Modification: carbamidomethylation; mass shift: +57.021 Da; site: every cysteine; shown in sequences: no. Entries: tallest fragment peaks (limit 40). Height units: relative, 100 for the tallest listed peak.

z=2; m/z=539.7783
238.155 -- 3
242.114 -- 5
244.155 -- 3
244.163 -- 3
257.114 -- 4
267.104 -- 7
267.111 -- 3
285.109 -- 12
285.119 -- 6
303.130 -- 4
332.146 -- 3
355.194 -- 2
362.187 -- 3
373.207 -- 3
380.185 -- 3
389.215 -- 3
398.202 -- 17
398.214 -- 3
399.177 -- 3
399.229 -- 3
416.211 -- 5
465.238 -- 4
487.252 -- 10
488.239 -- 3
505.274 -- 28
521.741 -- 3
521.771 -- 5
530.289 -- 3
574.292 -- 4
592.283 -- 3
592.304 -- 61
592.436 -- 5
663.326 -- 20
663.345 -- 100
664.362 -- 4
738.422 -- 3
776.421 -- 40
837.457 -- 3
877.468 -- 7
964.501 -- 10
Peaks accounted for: 505.274 (y5), 592.304 (y6), 663.345 (y7), 776.421 (y8), 877.468 (y9), 964.501 (y10), 303.130 (b3), 416.211 (b4), 487.252 (b5), 574.292 (b6), 488.239 (y5-NH3), 285.119 (b3-H2O), 398.202 (b4-H2O), 373.207 (internal-STLA)
Leading candidate: (+43.01)-ASTLASGVSSR
P(correct): 85%
Could also be: something unlisted - 15%
Chemical formula: C42H75N15O18
Theoretical neutral mass: 1077.5415 Da
Share of listed intensity explained: 73%
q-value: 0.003
Observed mass: 1077.542 Da
Residues the ladder does not order: G7-R11

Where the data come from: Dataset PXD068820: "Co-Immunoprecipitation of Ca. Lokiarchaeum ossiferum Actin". Taxonomy: Candidatus Lokiarchaeum ossiferum. Experimental condition: material: formaldehyde-crosslinked cell lysate; treatment: anti-Lokiactin antibody pull-down; extract: immunoprecipitation, on-bead digest. Proteolytic enzyme: trypsin. Spectra from timsTOF HT.